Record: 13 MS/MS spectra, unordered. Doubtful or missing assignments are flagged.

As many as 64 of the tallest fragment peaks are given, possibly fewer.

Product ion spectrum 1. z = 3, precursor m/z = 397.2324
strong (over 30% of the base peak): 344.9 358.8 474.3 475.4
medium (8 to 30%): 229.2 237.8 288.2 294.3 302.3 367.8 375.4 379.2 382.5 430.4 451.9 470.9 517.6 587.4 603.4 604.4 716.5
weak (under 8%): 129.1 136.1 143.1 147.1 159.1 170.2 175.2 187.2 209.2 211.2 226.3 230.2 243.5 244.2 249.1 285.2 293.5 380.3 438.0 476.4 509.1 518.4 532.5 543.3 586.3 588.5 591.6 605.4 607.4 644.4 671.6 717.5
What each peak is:
mz,ion
175.2,y1
237.8,b4++
288.2,y2
294.3,b5++
302.3,b2 or y5++
358.8,y6++
451.9,b8++
474.3,b4
475.4,b4 iso1
509.1,y9++
532.5,y4
587.4,b5
588.5,b5 iso1
603.4,y5
604.4,y5 iso1
716.5,y6
717.5,y6 iso1
Candidates:
#1 [Acetyl]-MKTALAMILR (confident, 99%)
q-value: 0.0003
Protein: T cell receptor alpha variable 23 (Trav23, A0A0G2JG17)
Organism: Mus musculus

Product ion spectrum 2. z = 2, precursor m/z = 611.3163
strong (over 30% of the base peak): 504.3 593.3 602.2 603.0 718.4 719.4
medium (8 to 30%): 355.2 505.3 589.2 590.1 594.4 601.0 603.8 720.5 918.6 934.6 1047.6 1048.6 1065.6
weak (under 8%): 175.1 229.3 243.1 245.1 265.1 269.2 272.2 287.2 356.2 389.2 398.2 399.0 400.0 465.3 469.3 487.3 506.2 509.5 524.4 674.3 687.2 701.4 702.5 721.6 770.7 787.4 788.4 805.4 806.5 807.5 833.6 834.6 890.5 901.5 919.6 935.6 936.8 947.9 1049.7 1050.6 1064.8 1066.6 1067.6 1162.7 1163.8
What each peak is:
mz,ion
175.1,y1
287.2,y2-NH3
389.2,b3
487.3,y4-NH3
504.3,y4
505.3,y4 iso1
602.2,prec-H2O++
701.4,b6-NH3
718.4,b6
719.4,b6 iso1
787.4,b7-H2O
788.4,b7-NH3
805.4,b7
833.6,y7
890.5,a8
901.5,b8-NH3
918.6,b8
919.6,b8 iso1
934.6,y8
935.6,y8 iso1
1047.6,b9
1048.6,b9 iso1
1065.6,y9
1066.6,y9 iso1
Candidates:
#1 RMTLTDSIER (confident, 99%)
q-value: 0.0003

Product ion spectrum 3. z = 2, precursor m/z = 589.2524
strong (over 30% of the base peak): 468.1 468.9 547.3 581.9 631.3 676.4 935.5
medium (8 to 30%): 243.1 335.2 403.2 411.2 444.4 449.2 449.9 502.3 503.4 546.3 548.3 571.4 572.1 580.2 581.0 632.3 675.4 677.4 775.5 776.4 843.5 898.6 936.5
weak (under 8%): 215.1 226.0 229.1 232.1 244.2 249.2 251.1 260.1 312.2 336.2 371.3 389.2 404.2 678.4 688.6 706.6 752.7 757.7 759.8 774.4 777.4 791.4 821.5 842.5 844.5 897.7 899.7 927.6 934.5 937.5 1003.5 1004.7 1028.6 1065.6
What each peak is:
mz,ion
335.2,y2
547.3,y4
548.3,y4 iso1
580.2,prec-H2O++
631.3,b5
632.3,b5 iso1
774.4,y6-NH3
791.4,y6
843.5,b7
844.5,b7 iso1
1003.5,b8
1004.7,b8 iso1
Candidates:
#1 EEQLMDPC[Carbamidomethyl]R (possible, 50%)

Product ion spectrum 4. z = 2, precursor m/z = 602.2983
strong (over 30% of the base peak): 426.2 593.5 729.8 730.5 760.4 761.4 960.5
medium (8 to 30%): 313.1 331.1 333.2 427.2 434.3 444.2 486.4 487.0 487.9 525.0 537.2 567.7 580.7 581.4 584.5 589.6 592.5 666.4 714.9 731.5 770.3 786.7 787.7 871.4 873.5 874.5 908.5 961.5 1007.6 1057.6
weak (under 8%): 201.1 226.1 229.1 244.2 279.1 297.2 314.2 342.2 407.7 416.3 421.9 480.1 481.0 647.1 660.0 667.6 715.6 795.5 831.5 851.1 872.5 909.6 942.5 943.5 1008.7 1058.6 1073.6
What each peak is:
mz,ion
226.1,b2-H2O
244.2,b2
313.1,b3-H2O
331.1,b3
416.3,y3-H2O
434.3,y3
481.0,y8++
593.5,prec-H2O++
770.3,b7
786.7,y6
873.5,y7
874.5,y7 iso1
942.5,y8-H2O
960.5,y8
961.5,y8 iso1
1057.6,y9-NH3
1058.6,y9-NH3 iso1
Candidates:
#1 ENSSPRVMQR (likely, 65%)

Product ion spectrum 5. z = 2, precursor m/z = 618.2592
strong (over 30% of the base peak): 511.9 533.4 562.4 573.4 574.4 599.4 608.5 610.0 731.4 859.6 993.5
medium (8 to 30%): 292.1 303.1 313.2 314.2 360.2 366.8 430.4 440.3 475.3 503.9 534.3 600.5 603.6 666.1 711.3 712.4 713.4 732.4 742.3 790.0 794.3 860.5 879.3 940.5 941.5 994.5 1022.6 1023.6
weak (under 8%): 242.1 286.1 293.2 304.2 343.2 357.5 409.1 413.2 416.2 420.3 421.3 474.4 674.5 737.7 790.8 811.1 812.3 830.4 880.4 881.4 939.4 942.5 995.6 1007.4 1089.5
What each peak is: -
Candidates: no confident match

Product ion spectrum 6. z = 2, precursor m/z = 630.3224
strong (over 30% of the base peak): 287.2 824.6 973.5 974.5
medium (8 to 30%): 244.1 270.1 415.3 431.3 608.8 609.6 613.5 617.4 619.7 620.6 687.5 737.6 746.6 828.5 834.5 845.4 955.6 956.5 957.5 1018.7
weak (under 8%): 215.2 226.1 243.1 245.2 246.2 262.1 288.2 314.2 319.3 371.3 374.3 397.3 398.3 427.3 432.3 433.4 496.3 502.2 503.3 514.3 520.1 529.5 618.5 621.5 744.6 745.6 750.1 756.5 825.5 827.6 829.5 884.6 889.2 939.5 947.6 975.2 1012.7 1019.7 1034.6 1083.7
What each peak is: -
Candidates: not identified

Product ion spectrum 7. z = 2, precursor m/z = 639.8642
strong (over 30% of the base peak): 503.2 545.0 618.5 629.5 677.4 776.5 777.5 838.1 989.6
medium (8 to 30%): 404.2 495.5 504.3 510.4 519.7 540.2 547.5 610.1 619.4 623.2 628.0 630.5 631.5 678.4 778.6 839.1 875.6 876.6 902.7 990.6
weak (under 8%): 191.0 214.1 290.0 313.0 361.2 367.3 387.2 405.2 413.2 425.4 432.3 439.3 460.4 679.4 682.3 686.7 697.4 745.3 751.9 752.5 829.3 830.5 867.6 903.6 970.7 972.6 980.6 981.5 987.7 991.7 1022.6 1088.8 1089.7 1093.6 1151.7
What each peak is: -
Candidates: none found

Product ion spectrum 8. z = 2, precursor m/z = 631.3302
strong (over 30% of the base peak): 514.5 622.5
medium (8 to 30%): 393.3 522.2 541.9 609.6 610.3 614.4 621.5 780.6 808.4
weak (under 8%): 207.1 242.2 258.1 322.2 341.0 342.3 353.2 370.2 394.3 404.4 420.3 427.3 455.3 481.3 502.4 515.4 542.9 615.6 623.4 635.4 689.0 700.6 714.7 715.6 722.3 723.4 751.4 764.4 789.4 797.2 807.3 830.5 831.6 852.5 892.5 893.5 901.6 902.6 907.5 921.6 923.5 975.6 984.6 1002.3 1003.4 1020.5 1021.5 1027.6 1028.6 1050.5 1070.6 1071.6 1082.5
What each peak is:
mz,ion
322.2,y2
342.3,a3
353.2,b3-NH3
370.2,b3
393.3,y3
394.3,y3 iso1
481.3,b4-NH3
522.2,y4
610.3,b5-NH3
622.5,prec-H2O++
635.4,y5
723.4,b6-NH3
764.4,y6
852.5,b7-NH3
892.5,y7
893.5,y7 iso1
923.5,b8-NH3
1020.5,y8
1021.5,y8 iso1
Candidates:
#1 QLQQELEAFR (confident, 99%)
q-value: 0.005

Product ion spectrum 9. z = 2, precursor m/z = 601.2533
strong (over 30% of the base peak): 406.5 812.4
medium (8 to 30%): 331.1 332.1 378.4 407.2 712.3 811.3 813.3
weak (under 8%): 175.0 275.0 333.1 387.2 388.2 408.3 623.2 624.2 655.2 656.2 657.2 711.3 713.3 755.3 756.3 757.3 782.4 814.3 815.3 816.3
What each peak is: -
Candidates: no peptide assigned

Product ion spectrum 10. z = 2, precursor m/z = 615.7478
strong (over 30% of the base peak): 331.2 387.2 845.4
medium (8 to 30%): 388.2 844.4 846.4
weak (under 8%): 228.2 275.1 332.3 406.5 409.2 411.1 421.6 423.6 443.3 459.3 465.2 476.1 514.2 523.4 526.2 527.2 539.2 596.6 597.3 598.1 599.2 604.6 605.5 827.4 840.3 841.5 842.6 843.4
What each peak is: -
Candidates: none found

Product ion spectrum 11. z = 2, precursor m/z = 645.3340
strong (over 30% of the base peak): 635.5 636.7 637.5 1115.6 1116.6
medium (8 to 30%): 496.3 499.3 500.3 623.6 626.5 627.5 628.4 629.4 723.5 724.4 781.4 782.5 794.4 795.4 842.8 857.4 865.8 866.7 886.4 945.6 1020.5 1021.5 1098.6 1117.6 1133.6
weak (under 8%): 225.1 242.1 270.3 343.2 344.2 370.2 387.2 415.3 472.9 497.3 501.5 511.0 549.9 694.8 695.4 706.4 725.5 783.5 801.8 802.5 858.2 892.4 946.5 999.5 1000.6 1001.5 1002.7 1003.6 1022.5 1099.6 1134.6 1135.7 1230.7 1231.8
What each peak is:
mz,ion
270.3,b2
387.2,y3-NH3
496.3,b4
497.3,b4 iso1
511.0,y8++
636.7,prec-H2O++
695.4,a6
706.4,b6-NH3
723.5,b6
794.4,y6
795.4,y6 iso1
886.4,b7
1000.6,b8
1001.5,b8 iso1
1020.5,y8
1021.5,y8 iso1
1098.6,b9-NH3
1099.6,b9-NH3 iso1
1115.6,b9
1116.6,b9 iso1
1133.6,y9
1134.6,y9 iso1
Candidates:
#1 RLPENLYNDR (probable, 90%)
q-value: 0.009
Protein: Cytochrome b-c1 complex subunit 7 (UQCRB, P14927)
Organism: Homo sapiens

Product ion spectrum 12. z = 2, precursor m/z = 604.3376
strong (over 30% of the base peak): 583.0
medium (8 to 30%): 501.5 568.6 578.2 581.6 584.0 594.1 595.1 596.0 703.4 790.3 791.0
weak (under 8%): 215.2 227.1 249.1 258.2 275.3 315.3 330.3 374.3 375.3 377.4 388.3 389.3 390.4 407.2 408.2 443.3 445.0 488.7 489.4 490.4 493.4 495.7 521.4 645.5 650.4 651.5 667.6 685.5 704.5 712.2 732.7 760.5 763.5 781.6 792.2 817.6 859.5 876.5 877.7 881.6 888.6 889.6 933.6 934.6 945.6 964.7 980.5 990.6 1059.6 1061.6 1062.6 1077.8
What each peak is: -
Candidates: no peptide assigned

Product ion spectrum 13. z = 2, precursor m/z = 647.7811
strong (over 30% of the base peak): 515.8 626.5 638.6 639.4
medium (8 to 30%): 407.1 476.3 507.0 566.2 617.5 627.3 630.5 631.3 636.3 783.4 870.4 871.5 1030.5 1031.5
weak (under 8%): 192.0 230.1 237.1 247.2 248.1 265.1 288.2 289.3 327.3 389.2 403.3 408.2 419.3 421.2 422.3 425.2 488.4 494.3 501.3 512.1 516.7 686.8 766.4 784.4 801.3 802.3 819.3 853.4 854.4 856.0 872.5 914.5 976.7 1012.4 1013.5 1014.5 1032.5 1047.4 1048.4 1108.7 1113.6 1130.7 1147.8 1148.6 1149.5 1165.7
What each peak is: -
Candidates: unidentified

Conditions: Species listed for the study: Homo sapiens and Mus musculus. Digestion of the proteins employed trypsin. Fragment tolerance: 0.5 m/z.